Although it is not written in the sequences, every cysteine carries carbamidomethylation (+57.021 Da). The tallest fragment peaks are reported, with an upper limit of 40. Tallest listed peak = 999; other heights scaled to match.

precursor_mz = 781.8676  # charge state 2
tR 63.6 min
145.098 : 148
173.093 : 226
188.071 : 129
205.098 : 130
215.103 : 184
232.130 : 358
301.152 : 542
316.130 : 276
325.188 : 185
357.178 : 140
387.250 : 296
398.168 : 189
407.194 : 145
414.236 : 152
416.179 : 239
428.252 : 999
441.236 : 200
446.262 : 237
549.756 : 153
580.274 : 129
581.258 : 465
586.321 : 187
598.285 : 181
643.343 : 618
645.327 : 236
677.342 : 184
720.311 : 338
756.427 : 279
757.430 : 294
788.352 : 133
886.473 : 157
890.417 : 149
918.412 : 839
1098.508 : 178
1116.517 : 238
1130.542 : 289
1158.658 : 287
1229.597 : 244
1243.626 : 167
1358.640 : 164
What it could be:
  RCSATGSPTPTLEW (0.90)
Molecular formula: C66H103N19O23S; Monoisotopic mass: 1561.7195 Da; Explained intensity: 29%; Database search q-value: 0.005; Stretches of unproven order: R1-S7, P8-T9, P10-T11
Ions assigned: 205.098 (y1 +W), 645.327 (y5), 720.311 (b7), 918.412 (b9 +PT), 1116.517 (b11 +PT), 1229.597 (b12 +L), 1358.640 (b13 +E), 316.130 (y2-H2O), 1098.508 (b11-H2O), 549.756 (b11-H2O++), 890.417 (a9), 441.236 (internal-PTLE)

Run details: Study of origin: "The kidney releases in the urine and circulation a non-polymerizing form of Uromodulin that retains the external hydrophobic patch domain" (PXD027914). The material is from Homo sapiens. The sample: method: Orbitrap Fusion Lumos, chymotrypsin digest, EThcD. Enzyme: chymotrypsin. Precursor fragmentation: HCD.